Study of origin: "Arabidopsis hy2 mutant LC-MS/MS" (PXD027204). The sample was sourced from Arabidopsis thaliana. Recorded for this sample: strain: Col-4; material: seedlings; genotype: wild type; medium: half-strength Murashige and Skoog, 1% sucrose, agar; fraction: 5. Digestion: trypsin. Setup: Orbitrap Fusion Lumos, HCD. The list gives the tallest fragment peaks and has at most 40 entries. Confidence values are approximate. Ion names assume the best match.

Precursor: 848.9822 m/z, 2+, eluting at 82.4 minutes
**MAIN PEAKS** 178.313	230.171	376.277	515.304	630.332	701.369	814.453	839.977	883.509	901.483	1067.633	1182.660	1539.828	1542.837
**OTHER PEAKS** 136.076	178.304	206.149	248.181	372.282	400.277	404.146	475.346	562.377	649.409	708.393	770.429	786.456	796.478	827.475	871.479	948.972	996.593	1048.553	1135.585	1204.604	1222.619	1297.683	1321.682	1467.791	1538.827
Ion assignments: y1 at 376.277 | y2 at 475.346 | y3 at 562.377 | y4 at 649.409 | y5 at 796.478 | y6 at 883.509 | y7 at 996.593 | y8 at 1067.633 | y9 at 1182.660 | y10 at 1297.683 | b2 at 400.277 | b3 at 515.304 | b4 at 630.332 | b5 at 701.369 | b6 at 814.453 | b7 at 901.483 | b8 at 1048.553 | b9 at 1135.585 | b10 at 1222.619 | b11 at 1321.682 | b10-18 at 1204.604 | a2 at 372.282 | a6 at 786.456 | parent-18^2+ at 839.977 | tag ion at 230.171
Likeliest peptide: [+229.1629]-GLDDAISFSSVK[+229.1629] (prob. 99%)
Chemical formula: C70[13C]8H127N15[15N]2O24
Explained intensity: 68%
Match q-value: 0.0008
Order not fixed by the main ion series: G1-L2